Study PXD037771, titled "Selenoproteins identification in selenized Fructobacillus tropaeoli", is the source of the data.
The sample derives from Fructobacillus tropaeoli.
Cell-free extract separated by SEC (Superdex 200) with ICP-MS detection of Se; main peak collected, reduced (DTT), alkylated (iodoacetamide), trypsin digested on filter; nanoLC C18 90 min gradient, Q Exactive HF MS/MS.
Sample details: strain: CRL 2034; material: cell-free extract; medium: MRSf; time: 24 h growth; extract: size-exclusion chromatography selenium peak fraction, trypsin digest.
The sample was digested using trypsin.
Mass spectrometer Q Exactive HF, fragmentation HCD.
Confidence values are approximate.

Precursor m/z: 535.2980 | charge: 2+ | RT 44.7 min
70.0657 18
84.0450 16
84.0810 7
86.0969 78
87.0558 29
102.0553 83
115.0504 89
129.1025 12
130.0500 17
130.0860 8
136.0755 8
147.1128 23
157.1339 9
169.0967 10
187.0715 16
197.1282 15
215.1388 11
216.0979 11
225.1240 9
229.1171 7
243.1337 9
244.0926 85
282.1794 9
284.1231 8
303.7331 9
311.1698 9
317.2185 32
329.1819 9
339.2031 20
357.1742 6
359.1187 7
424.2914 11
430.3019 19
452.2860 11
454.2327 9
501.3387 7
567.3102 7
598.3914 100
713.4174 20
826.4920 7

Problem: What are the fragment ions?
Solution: 147.1128 y1+ | 317.2185 y3+ | 430.3019 y4+ | 501.3387 y5+ | 598.3914 y6+ | 713.4174 y7+ | 115.0504 b2+ | 244.0926 b3+ | 357.1742 b4+ | 129.1025 y1-H2O+ | 130.0860 y1-NH3+ | 87.0558 a2+ | 216.0979 a3+ | 329.1819 a4+ | 169.0967 int. PA | 187.0715 int. GE | 215.1388 int. EL-CO | 225.1240 int. EL-H2O | 229.1171 int. LD | 243.1337 int. EL | 282.1794 int. PAL | 284.1231 int. DPA | 339.2031 int. PALG | 452.2860 int. PALGI | 70.0657 immonium P | 84.0450 immonium E-H2O | 84.0810 immonium K-NH3 | 86.0969 immonium L/I | 102.0553 immonium E

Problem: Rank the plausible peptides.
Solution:
#1 GGELDPALGIK (secure)

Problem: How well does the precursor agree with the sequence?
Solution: Using the theoretical m/z of 535.2980, one obtains an error of -0.1 ppm.

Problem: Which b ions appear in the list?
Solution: b2, b3 and b4.